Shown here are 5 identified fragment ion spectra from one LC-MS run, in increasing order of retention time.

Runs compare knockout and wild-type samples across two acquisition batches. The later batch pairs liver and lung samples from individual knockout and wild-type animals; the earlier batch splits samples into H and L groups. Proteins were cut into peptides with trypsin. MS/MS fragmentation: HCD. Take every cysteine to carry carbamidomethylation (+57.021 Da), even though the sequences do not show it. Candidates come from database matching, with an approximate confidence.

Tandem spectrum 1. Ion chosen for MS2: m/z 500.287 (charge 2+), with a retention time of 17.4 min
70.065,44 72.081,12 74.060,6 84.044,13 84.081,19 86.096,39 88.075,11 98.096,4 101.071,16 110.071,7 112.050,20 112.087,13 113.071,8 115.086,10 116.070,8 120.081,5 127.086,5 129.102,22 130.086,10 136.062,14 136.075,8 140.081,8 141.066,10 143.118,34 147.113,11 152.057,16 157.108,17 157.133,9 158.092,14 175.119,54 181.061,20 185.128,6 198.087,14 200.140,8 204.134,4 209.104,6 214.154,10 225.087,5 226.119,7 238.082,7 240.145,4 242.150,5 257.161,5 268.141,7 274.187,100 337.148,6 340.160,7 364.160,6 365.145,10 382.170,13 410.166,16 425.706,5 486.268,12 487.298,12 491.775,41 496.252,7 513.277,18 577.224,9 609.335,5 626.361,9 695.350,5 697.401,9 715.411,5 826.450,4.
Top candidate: RQVEIAQR, probability 0.99
Bond coverage: 5 of 7; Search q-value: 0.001
Peak identities: imm(V) 72.081, imm(E-H2O) 84.044, imm(L/I) 86.096, imm(Q) 101.071, imm(R-NH3) 112.087, y1-H2O+ 157.108, y1-NH3+ 158.092, y1+ 175.119, b2-NH3+ 268.141, y4+ 487.298, prec-NH3++ 491.775, b4-NH3+ 496.252, b4+ 513.277, b5-NH3+ 609.335, b5+ 626.361, b6+ 697.401, y6+ 715.411

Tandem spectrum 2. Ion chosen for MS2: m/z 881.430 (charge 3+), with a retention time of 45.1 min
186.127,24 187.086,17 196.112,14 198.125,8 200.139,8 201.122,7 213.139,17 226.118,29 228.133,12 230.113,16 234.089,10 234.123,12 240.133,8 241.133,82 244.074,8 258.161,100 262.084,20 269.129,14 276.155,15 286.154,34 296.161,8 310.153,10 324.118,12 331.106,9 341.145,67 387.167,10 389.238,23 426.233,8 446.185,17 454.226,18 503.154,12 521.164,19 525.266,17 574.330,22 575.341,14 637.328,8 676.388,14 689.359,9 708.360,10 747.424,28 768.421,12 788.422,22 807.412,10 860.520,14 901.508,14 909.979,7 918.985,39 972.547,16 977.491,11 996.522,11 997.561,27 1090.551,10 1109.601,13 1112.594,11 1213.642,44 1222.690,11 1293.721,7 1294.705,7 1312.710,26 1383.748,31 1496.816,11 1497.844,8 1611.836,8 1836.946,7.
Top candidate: WVCTSGDPQDLAVTDHLATSVLEK, probability 0.99
Bond coverage: 16 of 23; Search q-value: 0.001
Peak identities: int(PQ-CO) 198.125, int(VT) 201.122, int(PQ) 226.118, int(CT-CO) 234.089, int(CT-H2O) 244.074, a2+ 258.161, int(CT) 262.084, y2+ 276.155, b2+ 286.154, int(DPQ) 341.145, y3+ 389.238, b3+ 446.185, int(PQDL) 454.226, int(PQDLA) 525.266, y5+ 575.341, y6+ 676.388, y7+ 747.424, y8+ 860.520, y17-H2O++ 909.979, y17++ 918.985, y9+ 997.561, y21-NH3++ 1090.551, y10+ 1112.594, y11+ 1213.642, y12-H2O+ 1294.705, y12+ 1312.710, y13+ 1383.748, y14+ 1496.816, y15+ 1611.836, y17+ 1836.946

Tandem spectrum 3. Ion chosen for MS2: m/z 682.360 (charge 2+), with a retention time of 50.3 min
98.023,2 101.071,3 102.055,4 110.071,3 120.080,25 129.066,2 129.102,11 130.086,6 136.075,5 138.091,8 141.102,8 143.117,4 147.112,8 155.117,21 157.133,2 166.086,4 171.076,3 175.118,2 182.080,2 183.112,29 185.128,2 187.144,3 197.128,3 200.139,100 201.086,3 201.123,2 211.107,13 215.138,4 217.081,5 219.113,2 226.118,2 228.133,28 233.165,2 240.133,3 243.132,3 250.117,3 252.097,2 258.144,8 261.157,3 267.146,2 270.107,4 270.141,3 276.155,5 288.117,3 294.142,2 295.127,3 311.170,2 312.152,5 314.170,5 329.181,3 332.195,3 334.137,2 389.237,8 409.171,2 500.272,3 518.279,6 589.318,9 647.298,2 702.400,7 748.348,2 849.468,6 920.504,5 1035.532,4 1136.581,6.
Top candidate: NLTDAFLAEIEK, probability 0.99
Bond coverage: 10 of 11; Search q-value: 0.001
Peak identities: imm(E) 102.055, imm(F) 120.080, y1-H2O+ 129.102, y1-NH3+ 130.086, y1+ 147.112, int(LA-CO) 157.133, int(LA) 185.128, int(LT-CO) 187.144, int(LT-H2O) 197.128, a2+ 200.139, int(AE) 201.086, b2-NH3+ 211.107, int(LT) 215.138, int(TD) 217.081, int(AF) 219.113, b2+ 228.133, int(FL-CO) 233.165, int(EI) 243.132, y2-H2O+ 258.144, int(FL) 261.157, int(TDA-H2O) 270.107, y2+ 276.155, int(TDA) 288.117, b3-H2O+ 311.170, b3-NH3+ 312.152, int(LAE) 314.170, b3+ 329.181, int(AFL) 332.195, int(DAF) 334.137, y3+ 389.237, y4-H2O+ 500.272, y4+ 518.279, y5+ 589.318, y6+ 702.400, y7+ 849.468, y8+ 920.504, y9+ 1035.532, y10+ 1136.581

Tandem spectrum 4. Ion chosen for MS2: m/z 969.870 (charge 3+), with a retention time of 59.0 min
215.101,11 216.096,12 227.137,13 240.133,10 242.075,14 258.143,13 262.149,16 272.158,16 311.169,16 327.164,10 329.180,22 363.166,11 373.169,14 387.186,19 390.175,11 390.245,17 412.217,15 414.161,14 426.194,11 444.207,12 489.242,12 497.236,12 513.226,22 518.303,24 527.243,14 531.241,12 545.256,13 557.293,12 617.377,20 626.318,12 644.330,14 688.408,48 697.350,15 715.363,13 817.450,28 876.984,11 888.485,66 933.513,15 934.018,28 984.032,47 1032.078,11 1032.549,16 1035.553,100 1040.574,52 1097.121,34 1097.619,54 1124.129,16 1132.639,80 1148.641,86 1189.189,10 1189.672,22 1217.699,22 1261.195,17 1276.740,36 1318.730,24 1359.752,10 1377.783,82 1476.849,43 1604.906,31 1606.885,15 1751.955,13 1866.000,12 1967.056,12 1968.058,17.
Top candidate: TAVDSGIALLTNFQVTKLFAEAVQKSR, probability 0.99
Bond coverage: 23 of 26; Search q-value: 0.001
Peak identities: int(VD) 215.101, int(TN) 216.096, int(SGI-H2O) 240.133, int(SGI) 258.143, y2+ 262.149, b3+ 272.158, int(LTN-H2O) 311.169, int(LTN) 329.180, int(TNF) 363.166, int(AVDS) 373.169, b4+ 387.186, int(NFQ) 390.175, y3+ 390.245, int(NFQV) 489.242, b6-H2O+ 513.226, y4+ 518.303, b6+ 531.241, y5+ 617.377, b7-H2O+ 626.318, b7+ 644.330, y6+ 688.408, b8-H2O+ 697.350, b8+ 715.363, y7+ 817.450, y8+ 888.485, y16++ 933.513, y16++ M+1 934.018, y17++ 984.032, y18-NH3++ 1032.078, y9+ 1035.553, y18++ 1040.574, y19++ 1097.121, y19++ M+1 1097.619, y20-NH3++ 1124.129, y20++ 1132.639, y10+ 1148.641, y21++ 1189.189, y22++ 1217.699, y23++ 1261.195, y11+ 1276.740, y24++ 1318.730, y12-H2O+ 1359.752, y12+ 1377.783, y13+ 1476.849, y14+ 1604.906, y15+ 1751.955, y16+ 1866.000, y17+ 1967.056, y17+ M+1 1968.058

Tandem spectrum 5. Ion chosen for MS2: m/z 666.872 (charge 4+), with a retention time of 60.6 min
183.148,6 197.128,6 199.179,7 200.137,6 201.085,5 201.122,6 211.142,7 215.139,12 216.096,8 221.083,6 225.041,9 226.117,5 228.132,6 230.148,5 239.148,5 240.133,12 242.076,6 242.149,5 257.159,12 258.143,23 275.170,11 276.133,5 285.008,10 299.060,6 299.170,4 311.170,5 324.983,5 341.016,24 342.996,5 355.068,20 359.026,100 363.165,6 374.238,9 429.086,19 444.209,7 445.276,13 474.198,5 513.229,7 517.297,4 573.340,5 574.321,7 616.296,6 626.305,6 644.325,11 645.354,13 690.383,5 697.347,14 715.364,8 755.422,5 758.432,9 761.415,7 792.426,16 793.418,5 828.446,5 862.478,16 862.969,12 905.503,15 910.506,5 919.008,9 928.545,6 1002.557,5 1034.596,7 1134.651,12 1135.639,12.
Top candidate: TAVDSGIALLTNFQVTKLFAEAVQK, probability 0.99
Bond coverage: 13 of 24; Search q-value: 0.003
Peak identities: int(GIA) 242.149, y2-H2O+ 257.159, y2-NH3+ 258.143, y2+ 275.170, int(AVQ) 299.170, int(TNF) 363.165, y3+ 374.238, y4+ 445.276, b6-H2O+ 513.229, y9++ 517.297, y5+ 574.321, b7-H2O+ 626.305, b7+ 644.325, y6+ 645.354, b8-H2O+ 697.347, b8+ 715.364, y7+ 792.426, b9+ 828.446, y15++ 862.478, y8+ 905.503, y16-NH3++ 910.506, y16++ 919.008, y18-NH3++ 1002.557, y10+ 1134.651